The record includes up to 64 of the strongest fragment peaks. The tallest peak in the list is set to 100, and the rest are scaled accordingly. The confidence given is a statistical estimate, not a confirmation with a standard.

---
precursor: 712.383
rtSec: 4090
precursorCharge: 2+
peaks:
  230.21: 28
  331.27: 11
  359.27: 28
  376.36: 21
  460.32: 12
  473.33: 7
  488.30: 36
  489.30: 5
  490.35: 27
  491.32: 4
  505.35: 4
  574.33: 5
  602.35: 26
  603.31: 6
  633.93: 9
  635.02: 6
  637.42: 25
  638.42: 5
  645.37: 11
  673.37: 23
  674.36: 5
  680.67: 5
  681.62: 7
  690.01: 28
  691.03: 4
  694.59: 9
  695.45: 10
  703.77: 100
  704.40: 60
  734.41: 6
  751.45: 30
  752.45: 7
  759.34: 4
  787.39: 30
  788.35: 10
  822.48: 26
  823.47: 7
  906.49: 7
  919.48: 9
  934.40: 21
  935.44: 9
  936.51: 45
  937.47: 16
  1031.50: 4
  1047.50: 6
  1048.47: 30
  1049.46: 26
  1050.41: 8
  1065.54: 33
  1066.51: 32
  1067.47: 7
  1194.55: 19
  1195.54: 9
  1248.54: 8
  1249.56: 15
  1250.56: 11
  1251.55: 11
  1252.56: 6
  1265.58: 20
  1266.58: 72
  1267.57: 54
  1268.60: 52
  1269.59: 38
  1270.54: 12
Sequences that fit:
- (tmt)-EENANFNK(tmt), 99%
PTMs: a TMT 6/10/11-plex tag on the N-terminus and a TMT 6/10/11-plex tag on K8 | Matched intensity: 54% | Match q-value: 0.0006 | Protein: C-X-C chemokine receptor type 4 (CXCR4, P61073) | Protein's organism: Homo sapiens | Order not fixed by the main ion series: none
Marked peaks:
331.27 → a1
359.27 → b1
376.36 → y1 or y4(2+)
460.32 → a2
473.33 → y2-NH3
488.30 → b2
489.30 → b2 13C
490.35 → y2
491.32 → y2 13C
574.33 → a3
602.35 → b3
603.31 → b3 13C
637.42 → y3
638.42 → y3 13C
645.37 → a4
673.37 → b4
674.36 → b4 13C
703.77 → p-H2O(2+)
734.41 → y4-NH3
751.45 → y4
752.45 → y4 13C
759.34 → a5
787.39 → b5
788.35 → b5 13C
822.48 → y5
823.47 → y5 13C
906.49 → a6
919.48 → y6-NH3
934.40 → b6
935.44 → b6 13C
936.51 → y6
937.47 → y6 13C
1031.50 → b7-NH3
1047.50 → y7-H2O
1048.47 → b7
1065.54 → y7

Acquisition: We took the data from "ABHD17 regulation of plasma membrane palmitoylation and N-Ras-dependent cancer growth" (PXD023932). Organism of origin: Homo sapiens. Sample details: strain: OCI-AML3; material: cells. The peptides result from digestion with trypsin. Fragmentation used: CID. Fragment masses are of low resolution, good to about 0.5 m/z.